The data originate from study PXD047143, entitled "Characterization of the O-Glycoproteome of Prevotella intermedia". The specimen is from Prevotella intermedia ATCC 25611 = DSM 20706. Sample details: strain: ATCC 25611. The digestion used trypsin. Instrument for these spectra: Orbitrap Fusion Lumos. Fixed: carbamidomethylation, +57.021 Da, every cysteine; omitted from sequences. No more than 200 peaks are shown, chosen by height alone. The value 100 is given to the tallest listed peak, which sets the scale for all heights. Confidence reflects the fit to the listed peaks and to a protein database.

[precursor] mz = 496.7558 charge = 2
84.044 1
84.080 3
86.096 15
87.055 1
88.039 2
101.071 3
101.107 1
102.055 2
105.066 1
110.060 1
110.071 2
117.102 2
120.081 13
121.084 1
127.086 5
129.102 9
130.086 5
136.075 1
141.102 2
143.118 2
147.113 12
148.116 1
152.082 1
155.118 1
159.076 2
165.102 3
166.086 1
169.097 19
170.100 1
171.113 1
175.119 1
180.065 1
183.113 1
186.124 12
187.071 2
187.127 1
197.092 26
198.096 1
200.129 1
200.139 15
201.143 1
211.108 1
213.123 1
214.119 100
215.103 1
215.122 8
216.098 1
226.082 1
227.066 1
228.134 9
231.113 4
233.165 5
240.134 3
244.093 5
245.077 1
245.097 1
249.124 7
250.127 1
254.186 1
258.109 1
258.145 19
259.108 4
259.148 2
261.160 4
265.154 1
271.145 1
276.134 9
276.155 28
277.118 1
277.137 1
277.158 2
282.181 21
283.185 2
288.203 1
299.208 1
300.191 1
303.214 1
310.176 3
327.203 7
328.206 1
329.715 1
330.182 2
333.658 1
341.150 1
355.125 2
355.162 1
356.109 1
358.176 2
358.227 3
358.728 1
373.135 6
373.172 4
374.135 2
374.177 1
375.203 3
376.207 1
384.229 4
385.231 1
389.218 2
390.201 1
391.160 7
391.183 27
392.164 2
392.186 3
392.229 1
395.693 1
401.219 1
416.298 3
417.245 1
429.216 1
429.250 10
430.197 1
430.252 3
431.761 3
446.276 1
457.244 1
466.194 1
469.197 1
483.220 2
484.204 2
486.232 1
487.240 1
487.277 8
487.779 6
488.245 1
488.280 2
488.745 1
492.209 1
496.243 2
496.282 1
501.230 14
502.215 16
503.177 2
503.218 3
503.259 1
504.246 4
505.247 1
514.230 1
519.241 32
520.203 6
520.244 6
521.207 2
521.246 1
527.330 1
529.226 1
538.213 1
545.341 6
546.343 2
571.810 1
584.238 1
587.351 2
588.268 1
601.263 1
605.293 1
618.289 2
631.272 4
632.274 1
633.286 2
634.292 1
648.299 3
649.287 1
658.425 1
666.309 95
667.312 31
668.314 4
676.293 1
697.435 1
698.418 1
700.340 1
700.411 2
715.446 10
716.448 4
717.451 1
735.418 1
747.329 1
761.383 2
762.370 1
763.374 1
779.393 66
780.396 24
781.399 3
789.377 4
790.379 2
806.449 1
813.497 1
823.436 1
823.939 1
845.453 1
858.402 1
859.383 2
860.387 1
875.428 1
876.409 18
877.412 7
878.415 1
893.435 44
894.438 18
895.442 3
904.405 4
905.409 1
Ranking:
#1 VNIFQDEK [high]
Precursor mass error: -0.4 ppm
Matched intensity: 77%
Residues the ladder does not order: none
Fragment assignments: y1 147.11, y2 276.16, y3 391.18, y4 519.24, y5 666.31, y5++ 333.66, y6 779.39, y6++ 390.20, y7 893.44, b2 214.12, b3 327.20, y1-H2O 129.10, y1-NH3 130.09, y2-H2O 258.15, y3-H2O 373.17, y4-H2O 501.23, y4-NH3 502.22, y5-H2O 648.30, y5-NH3 649.29, y6-H2O 761.38, y6-NH3 762.37, y7-H2O 875.43, y7-NH3 876.41, b2-NH3 197.09, b3-NH3 310.18, b4-NH3 457.24, a2 186.12, a3 299.21, internal-NI-CO 200.14, internal-QD-CO 216.10, internal-DE-H2O 227.07, internal-NI 228.13, internal-IF-CO 233.17, internal-QD 244.09, internal-DE 245.08, internal-IF 261.16, internal-FQ 276.13, internal-QDE-H2O 355.13, internal-QDE 373.14, internal-NIF 375.20, internal-IFQ 389.22, internal-FQD 391.16, internal-NIFQ 503.26, internal-IFQD 504.25, internal-FQDE 520.20, imm(E-H2O) 84.04, imm(K-NH3) 84.08, imm(L/I) 86.10, imm(N) 87.06, imm(D) 88.04, imm(Q) 101.07, imm(K) 101.11, imm(E) 102.06, imm(F) 120.08, imm(F) isotope 121.08, y1 isotope 148.12, a2 isotope 187.13, b2-NH3 isotope 198.10, internal-NI-CO isotope 201.14, b2 isotope 215.12, internal-QD isotope 245.10, y2-H2O isotope 259.15, internal-FQ isotope 277.14, y2 isotope 277.16, b3 isotope 328.21, internal-QDE isotope 374.14, y3-H2O isotope 374.18, internal-NIF isotope 376.21, internal-FQD isotope 392.16, y3 isotope 392.19, y4-NH3 isotope 503.22, internal-IFQD isotope 505.25, y4 isotope 520.24, internal-FQDE isotope 521.21, y4 2nd isotope 521.25, y5 isotope 667.31, y5 2nd isotope 668.31, y6-NH3 isotope 763.37, y6 isotope 780.40, y6 2nd isotope 781.40, y7-NH3 isotope 877.41, y7-NH3 2nd isotope 878.42, y7 isotope 894.44, y7 2nd isotope 895.44
Apparently also in the isolation window: EFGLELRK [z=2] - b2 277.12, y2 303.21, y3 416.30, y4 545.34, y5 658.43, y6 715.45, b7 845.45